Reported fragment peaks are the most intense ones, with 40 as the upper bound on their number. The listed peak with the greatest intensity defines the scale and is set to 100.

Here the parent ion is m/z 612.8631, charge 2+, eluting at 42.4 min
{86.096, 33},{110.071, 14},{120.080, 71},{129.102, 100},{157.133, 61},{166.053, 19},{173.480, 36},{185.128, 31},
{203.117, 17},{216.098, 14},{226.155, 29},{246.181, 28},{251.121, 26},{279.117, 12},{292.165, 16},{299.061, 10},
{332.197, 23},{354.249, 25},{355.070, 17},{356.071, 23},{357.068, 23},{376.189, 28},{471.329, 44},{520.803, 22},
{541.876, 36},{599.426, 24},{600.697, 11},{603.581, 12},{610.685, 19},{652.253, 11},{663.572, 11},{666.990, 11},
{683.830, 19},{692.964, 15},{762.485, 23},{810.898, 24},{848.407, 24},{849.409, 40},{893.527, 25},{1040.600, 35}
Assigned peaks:
y2+ +KV: 246.181
y4+ +PK: 471.329
y5+ +K: 599.426
y6+ +Y: 762.485
y7+ +M: 893.527
y8+ +F: 1040.600
y8++: 520.803
b2+ +AL: 185.128
b3+ +F: 332.197
a2+: 157.133
int(KPK): 354.249
immonium L/I: 86.096
immonium F: 120.080
Possible peptides:
  ALFMYKPKKV (high)
Mods: none
Theoretical neutral mass: 1223.7100 Da
Matched intensity: 42%
Bonds covered: 6 of 9
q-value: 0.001
Residues the ladder does not order: A1-L2, P7-K8, K9-V10

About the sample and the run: This sample is of Homo sapiens origin. Sample details: run type: fraction series; strain: SK-N-MC expressing HLA-A*02:01; material: cells; health: Ewing sarcoma; treatment: interferon gamma; dose: 100 IU/mL; time: 24 h; extract: HLA class I peptides (bb7.2 immunoprecipitation); fraction: 10. No protease was used to prepare these peptides. Spectra were acquired by HCD fragmentation; the instrument was Orbitrap Fusion.